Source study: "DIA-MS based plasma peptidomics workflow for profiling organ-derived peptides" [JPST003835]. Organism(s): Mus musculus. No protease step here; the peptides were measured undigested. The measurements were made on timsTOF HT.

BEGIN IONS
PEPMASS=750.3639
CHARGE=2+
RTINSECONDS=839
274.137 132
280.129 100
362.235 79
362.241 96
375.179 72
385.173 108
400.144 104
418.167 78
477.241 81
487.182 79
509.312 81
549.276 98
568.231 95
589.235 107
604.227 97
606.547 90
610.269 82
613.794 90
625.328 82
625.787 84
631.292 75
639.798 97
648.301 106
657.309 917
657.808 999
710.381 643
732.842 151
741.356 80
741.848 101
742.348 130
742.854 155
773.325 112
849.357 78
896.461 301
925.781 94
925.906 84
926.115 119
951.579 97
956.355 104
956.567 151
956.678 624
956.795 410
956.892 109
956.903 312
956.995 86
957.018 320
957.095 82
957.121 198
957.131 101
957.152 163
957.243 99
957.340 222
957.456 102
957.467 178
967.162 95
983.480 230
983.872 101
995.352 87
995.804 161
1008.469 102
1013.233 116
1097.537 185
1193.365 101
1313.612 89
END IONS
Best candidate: SVSENSWSNFKSK (confident)
Formula: C65H98N18O23
Calculated mass: 1498.7052 Da
Intensity explained: 40%
Cleavages seen: 7 of 12
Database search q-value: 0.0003
Species: Mus musculus
Neutral mass: 1498.713 Da
Stretches of unproven order: S1-V2, N5-S6, S8-N9, K11-K13
Identified fragments: 657.808 = y11^2+ isotope; 657.309 = y11^2+; 710.381 = y6; 896.461 = y7; 1097.537 = y9; 742.854 = prec-17^2+ 2nd isotope; 274.137 = b3; 742.348 = prec-17^2+ isotope; 385.173 = b4-18; 648.301 = y11-18^2+; 741.848 = prec-17^2+; 549.276 = y9^2+; 362.241 = y3; 613.794 = y10^2+; 1313.612 = y11; 509.312 = y4; 741.356 = prec-18^2+